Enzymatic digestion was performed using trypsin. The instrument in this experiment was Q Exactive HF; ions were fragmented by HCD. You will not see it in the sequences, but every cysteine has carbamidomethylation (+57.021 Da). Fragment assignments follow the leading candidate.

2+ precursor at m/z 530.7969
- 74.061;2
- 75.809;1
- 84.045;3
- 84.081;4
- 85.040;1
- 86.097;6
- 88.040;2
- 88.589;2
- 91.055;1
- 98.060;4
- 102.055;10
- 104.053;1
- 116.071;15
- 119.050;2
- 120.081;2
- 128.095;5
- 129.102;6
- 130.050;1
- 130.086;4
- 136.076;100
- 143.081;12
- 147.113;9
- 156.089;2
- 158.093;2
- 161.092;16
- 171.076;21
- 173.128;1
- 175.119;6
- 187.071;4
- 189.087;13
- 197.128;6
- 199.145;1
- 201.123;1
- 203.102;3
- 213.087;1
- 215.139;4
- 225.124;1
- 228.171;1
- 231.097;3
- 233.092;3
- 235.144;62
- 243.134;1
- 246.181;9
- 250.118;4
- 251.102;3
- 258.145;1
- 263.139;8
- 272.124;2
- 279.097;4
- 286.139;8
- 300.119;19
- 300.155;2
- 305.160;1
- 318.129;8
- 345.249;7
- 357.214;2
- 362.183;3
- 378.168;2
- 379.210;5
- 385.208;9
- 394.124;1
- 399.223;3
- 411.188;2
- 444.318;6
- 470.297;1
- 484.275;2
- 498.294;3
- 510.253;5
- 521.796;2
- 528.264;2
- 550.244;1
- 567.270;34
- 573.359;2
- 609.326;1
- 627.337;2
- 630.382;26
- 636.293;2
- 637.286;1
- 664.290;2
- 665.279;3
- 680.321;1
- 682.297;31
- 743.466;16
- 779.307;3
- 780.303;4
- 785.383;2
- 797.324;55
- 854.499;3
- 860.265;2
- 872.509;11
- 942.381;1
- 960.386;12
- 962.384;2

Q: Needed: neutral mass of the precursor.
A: 1059.579 Da, obtained as 2 × (m/z − 1.00728).

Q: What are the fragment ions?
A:
147.113  y1 +K
246.181  y2 +V
345.249  y3 +V
444.318  y4 +V
573.359  y5 +E
630.382  y6 +G
743.466  y7 +I
872.509  y8 +E
189.087  b2 +ST
318.129  b3 +E
129.102  y1-H2O
130.086  y1-NH3
228.171  y2-H2O
854.499  y8-H2O
171.076  b2-H2O
300.119  b3-H2O
161.092  a2
521.796  p-H2O++
286.139  internal GEV
300.155  internal EIG
385.208  internal GEVV
399.223  internal IGEV
74.061  Imm-T
84.045  Imm-E-H2O
84.081  Imm-K-NH3
86.097  Imm-L/I
102.055  Imm-E

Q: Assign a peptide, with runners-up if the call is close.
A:
1) STEIGEVVVK - 99%
Another precursor seems to contribute: VYDDGMGFR (2+, m/z 530.23): y1 175.119, b2 263.139, b3 378.168, y3 379.210, y4 510.253, y5 567.270, y6 682.297, y7 797.324, y8 960.386